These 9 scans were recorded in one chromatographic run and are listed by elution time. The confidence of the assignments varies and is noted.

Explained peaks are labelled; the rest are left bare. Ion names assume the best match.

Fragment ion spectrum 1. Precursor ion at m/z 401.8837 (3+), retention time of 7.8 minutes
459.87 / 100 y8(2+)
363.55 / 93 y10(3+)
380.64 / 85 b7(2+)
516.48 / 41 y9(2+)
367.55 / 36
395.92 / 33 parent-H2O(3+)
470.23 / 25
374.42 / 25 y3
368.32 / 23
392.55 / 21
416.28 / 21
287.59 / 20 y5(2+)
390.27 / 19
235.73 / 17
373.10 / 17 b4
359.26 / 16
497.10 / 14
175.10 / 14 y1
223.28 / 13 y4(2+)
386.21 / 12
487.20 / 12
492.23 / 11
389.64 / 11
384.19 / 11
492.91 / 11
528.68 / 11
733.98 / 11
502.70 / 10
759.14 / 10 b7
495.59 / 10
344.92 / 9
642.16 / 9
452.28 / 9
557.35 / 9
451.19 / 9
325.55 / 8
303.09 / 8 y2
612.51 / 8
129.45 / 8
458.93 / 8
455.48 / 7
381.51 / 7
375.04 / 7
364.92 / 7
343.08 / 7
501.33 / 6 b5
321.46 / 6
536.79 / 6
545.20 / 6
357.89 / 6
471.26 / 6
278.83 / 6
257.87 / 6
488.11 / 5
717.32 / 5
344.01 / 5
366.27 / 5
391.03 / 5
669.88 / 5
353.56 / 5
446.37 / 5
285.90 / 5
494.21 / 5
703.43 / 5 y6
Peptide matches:
  N(+0.98)GLSKEEAAKR (0.95)

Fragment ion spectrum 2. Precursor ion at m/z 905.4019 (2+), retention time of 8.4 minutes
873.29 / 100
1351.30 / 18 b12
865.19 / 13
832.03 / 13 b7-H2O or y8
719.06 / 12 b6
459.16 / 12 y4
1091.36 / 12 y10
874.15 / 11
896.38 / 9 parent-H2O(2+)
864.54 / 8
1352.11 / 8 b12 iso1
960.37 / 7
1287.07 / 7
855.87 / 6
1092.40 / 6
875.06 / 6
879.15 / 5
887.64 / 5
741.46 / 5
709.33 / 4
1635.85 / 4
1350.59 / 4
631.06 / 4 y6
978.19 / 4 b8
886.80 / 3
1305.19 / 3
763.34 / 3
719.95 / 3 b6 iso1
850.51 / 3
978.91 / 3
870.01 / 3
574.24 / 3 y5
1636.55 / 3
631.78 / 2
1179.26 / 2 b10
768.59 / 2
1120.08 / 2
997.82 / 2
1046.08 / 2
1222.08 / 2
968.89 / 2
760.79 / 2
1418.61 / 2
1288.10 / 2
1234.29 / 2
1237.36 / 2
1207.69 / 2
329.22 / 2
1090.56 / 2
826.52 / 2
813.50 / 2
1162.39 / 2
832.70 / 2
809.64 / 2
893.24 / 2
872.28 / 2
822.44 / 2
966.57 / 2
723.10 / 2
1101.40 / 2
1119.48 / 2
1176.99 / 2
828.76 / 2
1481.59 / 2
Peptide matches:
  KAEM(+15.99)QDMQNSGN(+0.98)GQVR (0.60)
  KAEMQDM(+15.99)QNSGN(+0.98)GQVR (0.40)
The doubt is over which residue is modified.

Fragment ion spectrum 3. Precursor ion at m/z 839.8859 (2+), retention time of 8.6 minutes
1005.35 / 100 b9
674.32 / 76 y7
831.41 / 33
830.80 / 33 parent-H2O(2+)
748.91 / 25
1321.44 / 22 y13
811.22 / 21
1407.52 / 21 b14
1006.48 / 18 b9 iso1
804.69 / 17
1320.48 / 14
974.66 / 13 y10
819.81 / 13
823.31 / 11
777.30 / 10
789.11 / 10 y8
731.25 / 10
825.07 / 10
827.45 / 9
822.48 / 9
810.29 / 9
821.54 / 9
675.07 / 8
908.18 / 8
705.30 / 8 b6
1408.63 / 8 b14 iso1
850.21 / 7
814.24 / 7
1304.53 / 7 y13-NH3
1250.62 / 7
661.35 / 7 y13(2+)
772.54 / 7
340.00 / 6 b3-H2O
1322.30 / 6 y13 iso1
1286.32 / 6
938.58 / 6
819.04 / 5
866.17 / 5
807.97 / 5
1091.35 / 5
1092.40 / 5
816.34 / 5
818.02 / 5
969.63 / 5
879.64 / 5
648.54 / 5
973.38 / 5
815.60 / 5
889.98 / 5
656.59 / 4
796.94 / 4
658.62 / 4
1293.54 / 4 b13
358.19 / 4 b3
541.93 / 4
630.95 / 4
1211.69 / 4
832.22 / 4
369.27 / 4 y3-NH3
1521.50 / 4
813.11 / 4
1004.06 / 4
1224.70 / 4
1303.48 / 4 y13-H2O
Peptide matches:
  SNRPSYGQN(+0.98)SGGSNPR (0.99)

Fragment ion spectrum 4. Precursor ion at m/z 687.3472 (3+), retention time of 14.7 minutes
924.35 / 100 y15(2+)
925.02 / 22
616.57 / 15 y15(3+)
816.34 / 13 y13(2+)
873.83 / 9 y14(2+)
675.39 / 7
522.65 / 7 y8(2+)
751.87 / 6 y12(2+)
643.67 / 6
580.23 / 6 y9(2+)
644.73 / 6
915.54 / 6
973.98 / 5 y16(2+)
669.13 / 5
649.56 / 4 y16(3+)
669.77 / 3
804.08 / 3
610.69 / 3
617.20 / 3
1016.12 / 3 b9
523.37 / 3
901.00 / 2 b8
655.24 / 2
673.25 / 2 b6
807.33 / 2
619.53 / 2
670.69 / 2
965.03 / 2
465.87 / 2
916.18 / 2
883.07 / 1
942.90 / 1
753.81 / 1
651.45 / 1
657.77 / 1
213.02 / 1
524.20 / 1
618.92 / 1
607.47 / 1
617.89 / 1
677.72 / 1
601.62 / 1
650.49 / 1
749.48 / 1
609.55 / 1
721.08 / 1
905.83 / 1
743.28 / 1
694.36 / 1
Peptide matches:
  IVTDEDVEN(+0.98)NLKEKQER (0.50)
  IVTDEDVENN(+0.98)LKEKQER (0.35)
  IVTDEDVENNLKEKQ(+0.98)ER (0.10)
The doubt is over which residue is modified.

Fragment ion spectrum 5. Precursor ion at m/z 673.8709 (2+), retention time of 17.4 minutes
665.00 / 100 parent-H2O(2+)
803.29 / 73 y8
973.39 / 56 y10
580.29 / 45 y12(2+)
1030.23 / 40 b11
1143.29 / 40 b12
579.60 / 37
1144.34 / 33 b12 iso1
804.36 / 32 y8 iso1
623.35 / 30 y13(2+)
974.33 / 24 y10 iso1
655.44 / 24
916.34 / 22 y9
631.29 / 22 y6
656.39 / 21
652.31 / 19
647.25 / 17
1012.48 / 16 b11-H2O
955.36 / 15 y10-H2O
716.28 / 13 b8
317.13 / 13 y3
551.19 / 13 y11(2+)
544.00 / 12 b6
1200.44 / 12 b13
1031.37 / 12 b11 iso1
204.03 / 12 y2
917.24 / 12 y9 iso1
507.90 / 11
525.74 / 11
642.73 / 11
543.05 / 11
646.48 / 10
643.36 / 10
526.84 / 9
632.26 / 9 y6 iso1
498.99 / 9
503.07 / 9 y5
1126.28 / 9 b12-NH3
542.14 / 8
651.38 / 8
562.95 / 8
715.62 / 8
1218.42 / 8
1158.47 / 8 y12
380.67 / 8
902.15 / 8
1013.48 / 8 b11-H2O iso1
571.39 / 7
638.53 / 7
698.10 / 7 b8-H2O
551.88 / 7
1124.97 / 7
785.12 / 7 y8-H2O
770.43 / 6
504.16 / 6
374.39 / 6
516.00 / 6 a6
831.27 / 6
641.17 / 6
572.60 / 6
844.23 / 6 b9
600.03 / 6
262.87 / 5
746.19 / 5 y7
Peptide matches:
  TSGQGIGDKSVIGK (0.99)

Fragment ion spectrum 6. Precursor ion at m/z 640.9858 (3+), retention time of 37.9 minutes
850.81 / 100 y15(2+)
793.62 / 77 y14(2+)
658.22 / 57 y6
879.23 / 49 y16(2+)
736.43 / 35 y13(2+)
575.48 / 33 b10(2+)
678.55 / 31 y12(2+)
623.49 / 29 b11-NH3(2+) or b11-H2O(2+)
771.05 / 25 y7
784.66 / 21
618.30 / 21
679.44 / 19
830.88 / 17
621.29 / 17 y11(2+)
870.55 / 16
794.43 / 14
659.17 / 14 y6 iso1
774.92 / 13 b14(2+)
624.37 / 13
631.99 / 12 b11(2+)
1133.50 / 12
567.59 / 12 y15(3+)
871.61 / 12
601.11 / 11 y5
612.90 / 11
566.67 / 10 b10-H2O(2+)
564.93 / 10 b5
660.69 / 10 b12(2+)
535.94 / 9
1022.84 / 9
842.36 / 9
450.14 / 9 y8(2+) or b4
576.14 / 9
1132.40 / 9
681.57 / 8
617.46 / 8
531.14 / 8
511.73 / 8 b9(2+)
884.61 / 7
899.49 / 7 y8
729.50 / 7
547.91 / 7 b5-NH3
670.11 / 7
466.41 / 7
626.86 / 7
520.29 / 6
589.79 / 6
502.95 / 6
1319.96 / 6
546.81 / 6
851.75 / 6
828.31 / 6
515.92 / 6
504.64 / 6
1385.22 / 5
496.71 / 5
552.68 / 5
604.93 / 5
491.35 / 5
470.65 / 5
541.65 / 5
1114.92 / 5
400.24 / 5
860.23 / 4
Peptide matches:
  YGN(+0.98)NDDRADQIGIDLLK (0.50)
  YGNN(+0.98)DDRADQIGIDLLK (0.45)
The doubt is over which residue is modified.

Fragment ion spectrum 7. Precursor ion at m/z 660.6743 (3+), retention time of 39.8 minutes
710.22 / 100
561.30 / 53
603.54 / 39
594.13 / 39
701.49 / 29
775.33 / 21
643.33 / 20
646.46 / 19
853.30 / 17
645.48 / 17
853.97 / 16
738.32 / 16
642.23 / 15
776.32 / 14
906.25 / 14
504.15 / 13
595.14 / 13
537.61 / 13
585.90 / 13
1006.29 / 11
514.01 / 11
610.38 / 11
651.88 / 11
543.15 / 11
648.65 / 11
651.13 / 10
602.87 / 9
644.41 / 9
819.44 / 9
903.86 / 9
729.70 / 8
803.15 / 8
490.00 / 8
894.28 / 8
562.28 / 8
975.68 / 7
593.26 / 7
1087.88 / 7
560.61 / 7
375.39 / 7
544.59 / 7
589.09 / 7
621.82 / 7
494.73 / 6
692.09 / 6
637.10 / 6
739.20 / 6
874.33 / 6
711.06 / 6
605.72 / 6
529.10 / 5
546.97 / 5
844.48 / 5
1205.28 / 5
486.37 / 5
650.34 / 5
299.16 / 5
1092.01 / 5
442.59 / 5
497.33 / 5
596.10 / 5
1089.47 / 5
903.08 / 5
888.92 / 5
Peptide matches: none found

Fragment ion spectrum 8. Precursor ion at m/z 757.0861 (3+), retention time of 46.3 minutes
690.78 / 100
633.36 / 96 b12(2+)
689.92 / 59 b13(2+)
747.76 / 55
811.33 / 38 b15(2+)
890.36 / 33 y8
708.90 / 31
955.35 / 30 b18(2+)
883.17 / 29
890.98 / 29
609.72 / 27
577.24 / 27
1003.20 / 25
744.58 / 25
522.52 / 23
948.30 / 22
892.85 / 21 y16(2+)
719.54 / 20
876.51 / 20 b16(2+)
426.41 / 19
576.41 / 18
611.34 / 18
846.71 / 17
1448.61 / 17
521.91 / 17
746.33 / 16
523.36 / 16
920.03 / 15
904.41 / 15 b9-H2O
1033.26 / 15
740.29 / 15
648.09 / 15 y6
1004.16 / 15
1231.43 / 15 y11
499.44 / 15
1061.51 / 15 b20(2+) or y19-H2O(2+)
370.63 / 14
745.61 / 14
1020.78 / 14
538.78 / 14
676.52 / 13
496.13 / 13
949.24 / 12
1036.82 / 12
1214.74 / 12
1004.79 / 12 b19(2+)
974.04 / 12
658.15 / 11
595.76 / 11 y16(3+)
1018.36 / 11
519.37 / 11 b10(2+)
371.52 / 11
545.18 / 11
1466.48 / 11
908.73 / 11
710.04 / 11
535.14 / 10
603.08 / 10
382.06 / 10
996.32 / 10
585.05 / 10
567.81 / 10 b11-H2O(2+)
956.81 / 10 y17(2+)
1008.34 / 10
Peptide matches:
  AGVKKAEHTDDIIELMGTVLK selected as M+1 (0.99)

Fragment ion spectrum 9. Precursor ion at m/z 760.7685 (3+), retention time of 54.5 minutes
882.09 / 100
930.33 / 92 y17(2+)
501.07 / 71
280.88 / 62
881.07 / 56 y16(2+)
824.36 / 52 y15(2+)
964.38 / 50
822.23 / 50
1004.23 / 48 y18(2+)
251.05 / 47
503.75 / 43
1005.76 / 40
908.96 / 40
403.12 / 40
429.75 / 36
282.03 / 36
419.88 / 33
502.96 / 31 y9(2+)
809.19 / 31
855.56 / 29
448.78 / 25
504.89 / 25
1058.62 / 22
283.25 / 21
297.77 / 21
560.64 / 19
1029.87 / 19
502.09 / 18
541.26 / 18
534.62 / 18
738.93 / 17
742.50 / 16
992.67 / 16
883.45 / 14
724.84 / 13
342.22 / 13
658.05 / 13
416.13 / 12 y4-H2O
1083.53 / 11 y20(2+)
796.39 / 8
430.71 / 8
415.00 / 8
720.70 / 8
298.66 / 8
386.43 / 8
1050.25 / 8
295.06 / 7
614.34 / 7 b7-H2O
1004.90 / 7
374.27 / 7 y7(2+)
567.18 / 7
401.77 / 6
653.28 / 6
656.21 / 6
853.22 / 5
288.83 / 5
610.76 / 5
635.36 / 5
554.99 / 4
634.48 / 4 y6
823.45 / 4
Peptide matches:
  GGGTFVIPVFQTAKELSLLSSK selected as M+1 (0.90)

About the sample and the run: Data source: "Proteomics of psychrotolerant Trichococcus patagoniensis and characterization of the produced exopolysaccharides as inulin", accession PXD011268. This sample is of Trichococcus patagoniensis origin. Experimental condition: strain: DSM 18806T; material: cells; treatment: growth at 0 °C; extract: French press lysate, in-gel tryptic digest; fraction: gel slice b. The proteins were cleaved with trypsin. How were the spectra acquired? On LTQ Orbitrap, using CID. Fragment m/z values are accurate only to about 0.5.